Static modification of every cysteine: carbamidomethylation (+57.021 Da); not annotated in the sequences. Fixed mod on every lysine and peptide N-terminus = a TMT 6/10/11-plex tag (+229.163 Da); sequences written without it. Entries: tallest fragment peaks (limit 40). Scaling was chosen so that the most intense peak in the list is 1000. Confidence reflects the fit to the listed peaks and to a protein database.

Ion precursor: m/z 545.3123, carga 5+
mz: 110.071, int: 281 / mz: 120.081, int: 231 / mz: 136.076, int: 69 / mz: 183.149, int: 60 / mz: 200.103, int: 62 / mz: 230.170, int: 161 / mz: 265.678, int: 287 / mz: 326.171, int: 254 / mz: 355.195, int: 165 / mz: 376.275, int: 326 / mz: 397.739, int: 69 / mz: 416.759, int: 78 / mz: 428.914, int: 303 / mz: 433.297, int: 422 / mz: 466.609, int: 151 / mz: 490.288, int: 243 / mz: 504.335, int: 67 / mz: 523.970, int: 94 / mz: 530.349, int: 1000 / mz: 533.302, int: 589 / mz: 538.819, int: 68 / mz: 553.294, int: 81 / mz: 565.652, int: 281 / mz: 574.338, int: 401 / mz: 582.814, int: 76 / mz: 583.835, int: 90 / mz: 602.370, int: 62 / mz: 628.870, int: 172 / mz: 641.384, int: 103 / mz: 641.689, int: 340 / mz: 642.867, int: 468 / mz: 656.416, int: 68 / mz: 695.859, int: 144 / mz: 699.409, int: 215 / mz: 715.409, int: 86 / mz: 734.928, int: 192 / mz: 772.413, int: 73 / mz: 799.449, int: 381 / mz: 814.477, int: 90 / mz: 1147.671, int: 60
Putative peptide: MKNPFAHLAEPLDAAQPGK (0.99)
Modifications: only the fixed ones
Chemical formula: C115[13C]12H203N28[15N]3O32S
Theoretical neutral mass: 2721.5245 Da
Precursor mass error: +0.2 ppm
Share of listed intensity explained: 82%
Bond coverage: 12 of 18
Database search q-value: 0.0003
Protein match: Cytoplasmic aconitate hydratase (Aco1, P28271)
Residues: 1-19
Organism: Mus musculus
Observed mass: 2721.525 Da
Stretches of unproven order: M1-N3, P4-F5, L12-D13, A14-Q16
Ions assigned:
376.28 → y1
433.30 → y2
530.35 → y3
265.68 → y3++
416.76 → b3++
538.82 → b5++
1147.67 → b6
574.34 → b6++
642.87 → b7++
428.91 → b7+++
699.41 → b8++
466.61 → b8+++
734.93 → b9++
490.29 → b9+++
799.45 → b10++
533.30 → b10+++
565.65 → b11+++
641.69 → b13+++
641.38 → y4-NH3
200.10 → internal-AQ
326.17 → internal-PLD
110.07 → imm. H
120.08 → imm. F
230.17 → cleaved tag

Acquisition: The sample was prepared from Mus musculus. Conditions of this sample: strain: C57BL/6N; sex: male and female mixed in TMT set. Digest: trypsin. Acquisition: HCD on Orbitrap Exploris 240.